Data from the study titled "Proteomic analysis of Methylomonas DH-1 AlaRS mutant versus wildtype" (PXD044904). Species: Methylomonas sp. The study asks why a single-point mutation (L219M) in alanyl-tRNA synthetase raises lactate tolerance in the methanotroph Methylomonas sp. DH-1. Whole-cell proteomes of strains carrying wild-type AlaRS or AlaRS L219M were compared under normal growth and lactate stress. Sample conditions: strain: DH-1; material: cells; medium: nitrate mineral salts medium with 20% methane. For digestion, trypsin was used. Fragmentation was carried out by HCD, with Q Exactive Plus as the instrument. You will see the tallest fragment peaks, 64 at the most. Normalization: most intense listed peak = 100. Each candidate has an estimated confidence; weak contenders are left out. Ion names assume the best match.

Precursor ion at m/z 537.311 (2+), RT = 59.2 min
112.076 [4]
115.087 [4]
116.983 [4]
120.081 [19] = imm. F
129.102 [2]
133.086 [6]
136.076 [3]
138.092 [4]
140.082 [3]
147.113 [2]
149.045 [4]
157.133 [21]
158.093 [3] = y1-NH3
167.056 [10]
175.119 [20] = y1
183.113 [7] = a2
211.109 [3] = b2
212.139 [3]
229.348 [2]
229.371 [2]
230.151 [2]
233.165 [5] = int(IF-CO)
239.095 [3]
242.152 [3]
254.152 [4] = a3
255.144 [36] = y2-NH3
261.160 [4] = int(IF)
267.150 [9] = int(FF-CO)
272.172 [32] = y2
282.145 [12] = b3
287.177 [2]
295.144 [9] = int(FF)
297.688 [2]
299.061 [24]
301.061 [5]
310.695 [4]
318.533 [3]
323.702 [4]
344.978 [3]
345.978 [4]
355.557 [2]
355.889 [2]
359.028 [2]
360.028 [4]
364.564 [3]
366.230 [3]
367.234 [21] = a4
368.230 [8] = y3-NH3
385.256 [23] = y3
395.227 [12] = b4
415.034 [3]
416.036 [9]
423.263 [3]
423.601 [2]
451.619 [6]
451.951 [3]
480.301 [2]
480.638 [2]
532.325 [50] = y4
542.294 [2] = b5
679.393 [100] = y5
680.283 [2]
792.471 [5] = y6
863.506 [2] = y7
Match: [Gln->pyro-Glu]-QVAIFFLPR, probability 0.95
Modified residues: cyclisation to pyroglutamate on the N-terminus | Formula: C54H80N12O11 | Monoisotopic mass: 1072.6070 Da | Share of listed intensity explained: 68% | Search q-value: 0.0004